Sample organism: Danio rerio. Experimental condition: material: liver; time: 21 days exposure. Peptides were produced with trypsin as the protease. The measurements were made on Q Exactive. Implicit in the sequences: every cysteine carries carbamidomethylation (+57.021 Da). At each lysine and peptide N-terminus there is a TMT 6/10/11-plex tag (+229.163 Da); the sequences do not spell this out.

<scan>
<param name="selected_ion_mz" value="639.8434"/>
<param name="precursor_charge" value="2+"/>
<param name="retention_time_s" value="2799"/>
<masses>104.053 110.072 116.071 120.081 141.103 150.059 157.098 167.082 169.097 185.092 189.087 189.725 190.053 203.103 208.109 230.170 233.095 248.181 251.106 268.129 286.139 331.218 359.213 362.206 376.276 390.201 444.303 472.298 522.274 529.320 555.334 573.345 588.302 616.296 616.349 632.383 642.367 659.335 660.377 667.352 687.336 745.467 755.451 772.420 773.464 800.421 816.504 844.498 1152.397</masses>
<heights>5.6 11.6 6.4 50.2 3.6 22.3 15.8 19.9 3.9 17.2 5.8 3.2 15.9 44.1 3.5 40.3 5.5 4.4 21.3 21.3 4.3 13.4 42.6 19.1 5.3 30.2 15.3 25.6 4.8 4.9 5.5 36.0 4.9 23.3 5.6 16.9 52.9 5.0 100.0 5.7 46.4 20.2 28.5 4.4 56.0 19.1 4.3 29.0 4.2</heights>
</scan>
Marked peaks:
  104.053 immonium M
  141.103 int AP-CO
  150.059 y1
  157.098 int PS-CO
  167.082 int PS-H2O
  169.097 int AP
  185.092 int PS
  189.087 int TS
  230.170 tag ion
  233.095 y2-H2O
  251.106 y2
  268.129 int PST-H2O
  286.139 int PST
  331.218 a1
  359.213 b1
  444.303 a2
  472.298 b2
  555.334 b3-H2O
  573.345 b3
  632.383 a4
  642.367 b4-H2O
  660.377 b4
  745.467 a5
  755.451 b5-H2O
  773.464 b5
  816.504 a6
  844.498 b6
Proposed peptides: {"EITSLAPSTM": "high"}
Theoretical neutral mass: 1277.6740 Da; Explained intensity: 66%; Bonds covered: 8 of 9; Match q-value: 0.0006; Observed mass: 1277.672 Da; Specificity: one end was not made by the enzyme; Residues whose order the peaks leave open: P7-S8